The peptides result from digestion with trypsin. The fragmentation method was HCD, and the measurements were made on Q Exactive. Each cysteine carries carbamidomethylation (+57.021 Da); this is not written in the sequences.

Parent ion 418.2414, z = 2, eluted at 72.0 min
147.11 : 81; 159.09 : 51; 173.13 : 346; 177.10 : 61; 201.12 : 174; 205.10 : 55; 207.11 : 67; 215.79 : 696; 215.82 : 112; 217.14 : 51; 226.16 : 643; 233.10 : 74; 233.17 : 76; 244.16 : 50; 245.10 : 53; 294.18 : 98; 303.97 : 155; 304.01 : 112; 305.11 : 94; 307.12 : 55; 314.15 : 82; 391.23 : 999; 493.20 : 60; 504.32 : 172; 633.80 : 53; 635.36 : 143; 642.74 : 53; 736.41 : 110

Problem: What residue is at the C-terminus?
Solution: F, that is, phenylalanine.

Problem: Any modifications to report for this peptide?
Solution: No.

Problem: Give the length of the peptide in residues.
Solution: Peptide length = 7 residues.

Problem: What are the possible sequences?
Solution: VTMIPKF
Assignment confidence: confident

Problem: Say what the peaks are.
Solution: a2 (173.13); b2 (201.12); int TM-CO (205.10); int PK (226.16); int TM (233.10); y2 (294.18); b3-H2O (314.15); y3 (391.23); y4 (504.32); y5 (635.36); y6 (736.41)

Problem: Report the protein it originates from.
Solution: Armadillo repeat containing 10 (ARMC10, A0ABI0NM64), residues 301 to 307.

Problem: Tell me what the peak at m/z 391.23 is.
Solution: The peak at m/z 391.23 is y3: the last 3 residues (PKF), charge 1+.